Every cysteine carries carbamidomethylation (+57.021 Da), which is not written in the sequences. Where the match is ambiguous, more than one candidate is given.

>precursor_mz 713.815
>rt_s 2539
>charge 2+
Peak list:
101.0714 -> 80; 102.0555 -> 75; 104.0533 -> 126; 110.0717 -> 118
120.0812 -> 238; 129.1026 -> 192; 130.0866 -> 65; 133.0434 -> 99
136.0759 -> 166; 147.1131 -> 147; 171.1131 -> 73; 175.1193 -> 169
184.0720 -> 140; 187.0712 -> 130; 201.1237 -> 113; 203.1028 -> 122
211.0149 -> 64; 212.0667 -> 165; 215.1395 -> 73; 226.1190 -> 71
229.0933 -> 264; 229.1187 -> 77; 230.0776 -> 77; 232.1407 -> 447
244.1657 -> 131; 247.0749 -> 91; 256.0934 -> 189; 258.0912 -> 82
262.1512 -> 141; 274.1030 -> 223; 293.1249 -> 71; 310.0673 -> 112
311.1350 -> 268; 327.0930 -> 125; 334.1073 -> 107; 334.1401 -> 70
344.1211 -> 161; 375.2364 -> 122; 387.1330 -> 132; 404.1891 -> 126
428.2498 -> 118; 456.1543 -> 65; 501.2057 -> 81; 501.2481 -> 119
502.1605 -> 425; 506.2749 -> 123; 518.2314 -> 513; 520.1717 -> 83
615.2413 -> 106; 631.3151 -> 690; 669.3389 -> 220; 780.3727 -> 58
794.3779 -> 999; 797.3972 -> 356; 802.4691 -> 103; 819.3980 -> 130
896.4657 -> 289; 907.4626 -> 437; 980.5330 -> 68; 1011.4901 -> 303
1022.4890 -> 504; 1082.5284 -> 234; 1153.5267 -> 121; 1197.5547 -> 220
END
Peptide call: EGSMDLYINGDGR - strong, 90%
PTMs: none
Chemical formula: C58H91N17O23S
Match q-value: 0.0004
Protein match: Uncharacterized protein LOC116306272 (LOC116306272, A0A6P8IXM4)
Measured neutral mass: 1425.615 Da
Peak annotations:
m/z 102.0555: a1+
m/z 104.0533: immonium M
m/z 136.0759: immonium Y
m/z 175.1193: y1+
m/z 187.0712: b2+
m/z 201.1237: int DL-CO
m/z 229.1187: int DL
m/z 230.0776: int GDG
m/z 232.1407: y2+
m/z 247.0749: int MD
m/z 256.0934: b3-H2O+
m/z 274.1030: b3+
m/z 334.1073: int SMD
m/z 344.1211: int NGDG
m/z 387.1330: b4-H2O+
m/z 404.1891: y4+
m/z 501.2057: y5-NH3+
m/z 502.1605: b5-H2O+
m/z 518.2314: y5+
m/z 520.1717: b5+
m/z 615.2413: b6-H2O+
m/z 631.3151: y6+
m/z 794.3779: y7+
m/z 907.4626: y8+
m/z 1022.4890: y9+
m/z 1153.5267: y10+

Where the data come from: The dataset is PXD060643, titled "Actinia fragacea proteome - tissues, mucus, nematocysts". Organism of origin: Actinia fragacea. Recorded for this sample: extract: SDT buffer protein extract, trypsin digest. Digest: trypsin. Which instrument and fragmentation? Q Exactive HF and HCD.